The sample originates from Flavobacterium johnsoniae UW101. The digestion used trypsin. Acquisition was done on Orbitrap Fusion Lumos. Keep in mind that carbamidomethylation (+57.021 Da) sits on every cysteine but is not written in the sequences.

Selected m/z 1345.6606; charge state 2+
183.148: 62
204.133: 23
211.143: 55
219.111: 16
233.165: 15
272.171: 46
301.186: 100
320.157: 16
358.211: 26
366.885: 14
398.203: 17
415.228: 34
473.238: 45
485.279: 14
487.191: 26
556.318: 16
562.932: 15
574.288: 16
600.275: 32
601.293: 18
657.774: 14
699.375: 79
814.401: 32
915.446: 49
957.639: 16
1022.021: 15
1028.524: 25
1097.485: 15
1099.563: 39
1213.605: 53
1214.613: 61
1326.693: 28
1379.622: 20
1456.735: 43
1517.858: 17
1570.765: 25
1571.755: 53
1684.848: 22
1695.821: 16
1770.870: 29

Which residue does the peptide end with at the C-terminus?
R, arginine.

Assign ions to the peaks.
y2: 272.17
y4: 485.28
y5: 556.32
y6: 699.38
y7: 814.40
y8: 915.45
y9: 1028.52
y10: 1099.56
y11: 1213.61
y12: 1326.69
y14: 1570.77
y16: 1770.87
b2: 219.11
b3: 320.16
int PIF: 358.21
int PIFD: 473.24
int PIFDGA: 601.29
y11 13C: 1214.61

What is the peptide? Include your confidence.
- FATPIFDGASLDEINALTDE[Methyl]ANVPR (confidence 0.90)

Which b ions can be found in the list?
b2 and b3.